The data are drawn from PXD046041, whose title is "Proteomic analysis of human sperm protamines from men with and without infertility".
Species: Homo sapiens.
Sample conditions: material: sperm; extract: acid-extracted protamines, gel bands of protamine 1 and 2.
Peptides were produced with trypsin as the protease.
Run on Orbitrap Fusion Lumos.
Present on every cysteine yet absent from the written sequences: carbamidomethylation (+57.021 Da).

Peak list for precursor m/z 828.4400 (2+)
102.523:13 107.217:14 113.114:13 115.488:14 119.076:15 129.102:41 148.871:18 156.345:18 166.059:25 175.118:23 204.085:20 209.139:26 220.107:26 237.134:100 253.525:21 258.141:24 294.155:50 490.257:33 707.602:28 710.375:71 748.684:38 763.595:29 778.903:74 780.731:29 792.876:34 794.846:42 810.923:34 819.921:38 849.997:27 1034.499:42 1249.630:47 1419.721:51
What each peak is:
mz,ion
490.257,y5
1034.499,y10
1249.630,y12
1419.721,y14
710.375,y14^2+
778.903,y15^2+
237.134,b2
294.155,b3
129.102,y1-18
258.141,y2-17
209.139,a2
819.921,prec-17^2+
ID: VHGLSKEQTSVSGAQK (90%)
Formula: C69H118N22O25
Precursor mass error: +1.0 ppm
Matched intensity: 55%
Bond coverage: 6 of 15
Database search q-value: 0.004
Protein: Semenogelin-1 (SEMG1, P04279)
Residues: 168-183
Taxon: Homo sapiens
Measured neutral mass: 1654.865 Da
Cleavage: one end was not made by the enzyme